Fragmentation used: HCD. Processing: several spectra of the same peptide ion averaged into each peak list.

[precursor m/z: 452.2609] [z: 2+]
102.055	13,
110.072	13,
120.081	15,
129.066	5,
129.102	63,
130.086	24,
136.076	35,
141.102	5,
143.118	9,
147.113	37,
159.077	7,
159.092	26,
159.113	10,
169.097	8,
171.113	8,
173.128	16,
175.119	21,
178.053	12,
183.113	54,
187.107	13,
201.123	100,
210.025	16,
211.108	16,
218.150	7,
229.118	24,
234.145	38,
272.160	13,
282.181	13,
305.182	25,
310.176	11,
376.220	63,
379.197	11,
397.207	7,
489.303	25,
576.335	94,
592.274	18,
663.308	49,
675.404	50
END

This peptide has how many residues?
9 residues.

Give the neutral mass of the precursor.
Result 902.507 Da; calc: (m/z − 1.00728) × 2.

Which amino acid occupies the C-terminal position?
It is lysine (K).

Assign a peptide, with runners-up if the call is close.
#1 EVVSIAASK (99%)

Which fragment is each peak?
a2 at 201.123; y6 at 576.335; y1-H2O at 129.102; y4 at 376.220; y7 at 675.404; y2 at 234.145; y1 at 147.113; y5 at 489.303; y3 at 305.182; b2 at 229.118; y1-NH3 at 130.086; b2-H2O at 211.108; a1 at 102.055; int(SIA) at 272.160; int(VS) at 187.107; b3-H2O at 310.176; int(VS-CO) at 159.113; int(VS-H2O) at 169.097; b4-H2O at 397.207; int(AS) at 159.077

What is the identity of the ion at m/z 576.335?
That peak, m/z 576.335, is y6: the last 6 residues (SIAASK), charge 1+.

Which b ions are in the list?
b2.